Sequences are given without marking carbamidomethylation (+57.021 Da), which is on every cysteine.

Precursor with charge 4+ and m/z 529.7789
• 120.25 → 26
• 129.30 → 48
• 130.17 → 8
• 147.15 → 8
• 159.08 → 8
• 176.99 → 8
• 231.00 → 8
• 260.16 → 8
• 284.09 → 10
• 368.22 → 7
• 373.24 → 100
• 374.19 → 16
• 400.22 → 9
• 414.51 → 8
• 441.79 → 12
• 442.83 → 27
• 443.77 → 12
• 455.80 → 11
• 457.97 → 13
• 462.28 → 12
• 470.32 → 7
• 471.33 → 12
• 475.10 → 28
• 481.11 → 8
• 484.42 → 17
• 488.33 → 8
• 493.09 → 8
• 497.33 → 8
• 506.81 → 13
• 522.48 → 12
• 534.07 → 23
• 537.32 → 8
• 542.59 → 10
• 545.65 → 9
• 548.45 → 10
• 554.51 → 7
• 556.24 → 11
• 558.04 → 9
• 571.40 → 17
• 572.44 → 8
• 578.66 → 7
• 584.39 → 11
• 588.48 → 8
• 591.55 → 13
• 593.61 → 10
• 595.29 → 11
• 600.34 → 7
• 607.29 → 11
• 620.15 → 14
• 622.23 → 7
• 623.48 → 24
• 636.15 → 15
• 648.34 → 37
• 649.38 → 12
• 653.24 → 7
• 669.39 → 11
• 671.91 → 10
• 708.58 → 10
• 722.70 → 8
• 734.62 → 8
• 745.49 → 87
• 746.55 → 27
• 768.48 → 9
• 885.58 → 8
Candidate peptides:
1. LKDVSHMVVGFGTPGEAMLK (0.99)
Formula: C94H154N24O27S2
Theoretical neutral mass: 2115.0857 Da
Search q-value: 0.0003
Neutral mass: 2115.086 Da
Interpreted peaks: 147.15 y1 +K, 260.16 y2 +L, 462.28 y4 +AM, 591.55 y5 +E, 648.34 y6 +G, 745.49 y7 +P, 653.24 y13++, 455.80 b8++, 534.07 b10++ +VG, 607.29 b11++ +F, 636.15 b12++ +G, 129.30 y1-H2O, 373.24 y3-H2O or y7++, 120.25 imm F, 649.38 y6 M+1, 746.55 y7 M+1

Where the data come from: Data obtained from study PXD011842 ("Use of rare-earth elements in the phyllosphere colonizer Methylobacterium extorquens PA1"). Organism of origin: Methylorubrum extorquens PA1. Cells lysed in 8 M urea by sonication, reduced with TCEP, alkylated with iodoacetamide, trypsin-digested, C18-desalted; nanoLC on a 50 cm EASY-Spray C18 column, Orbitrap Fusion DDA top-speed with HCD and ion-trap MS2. Sample conditions: strain: PA1; material: bacterial cells. The protein sample was treated with trypsin for digestion. Fragmentation: HCD; instrument: Orbitrap Fusion. MS2 resolution: low (0.5 m/z tolerance).